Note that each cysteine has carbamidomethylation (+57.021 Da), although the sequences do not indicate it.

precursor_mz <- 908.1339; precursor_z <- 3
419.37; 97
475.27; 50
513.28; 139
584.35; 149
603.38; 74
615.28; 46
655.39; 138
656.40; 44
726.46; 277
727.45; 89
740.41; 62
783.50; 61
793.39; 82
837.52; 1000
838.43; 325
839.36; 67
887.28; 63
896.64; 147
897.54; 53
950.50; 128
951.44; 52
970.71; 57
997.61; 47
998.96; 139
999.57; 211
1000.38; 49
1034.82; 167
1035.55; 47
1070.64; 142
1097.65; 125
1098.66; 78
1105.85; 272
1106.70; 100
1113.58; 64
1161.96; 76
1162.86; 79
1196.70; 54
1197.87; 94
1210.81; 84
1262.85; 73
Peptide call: AKEAIAAAGITADDLDVFIPHQANDR (confidence 0.99)
Modified residues: none | Elemental formula: C118H188N34O40 | Precursor mass error: +2.8 ppm | Intensity explained: 77% | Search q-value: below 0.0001 | Precursor neutral mass: 2721.380 Da | Residues whose order the peaks leave open: A1-E3, A4-I5, A12-D16, A23-R26
Annotated peaks: y7++ (419.37), y4 (475.27), b5 (513.28), b6 (584.35), y5 (603.38), b7 (655.39), b8 (726.46), b8 13C (727.45), y6 (740.41), b9 (783.50), y7 (837.52), y7 13C (838.43), b18++ (887.28), b10 (896.64), b10 13C (897.54), y8 (950.50), y8 13C (951.44), y17++ (970.71), b11 (997.61), y18++ (998.96), y19++ (1034.82), y9 (1097.65), y9 13C (1098.66), y21++ (1105.85), y10 (1196.70), y23++ (1197.87)

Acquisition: Biological source: Cutibacterium granulosum DSM 20700. Digestion of the proteins employed trypsin. Run on Orbitrap Fusion Lumos, fragmented with CID. Expect fragment mass errors of up to 0.5 m/z.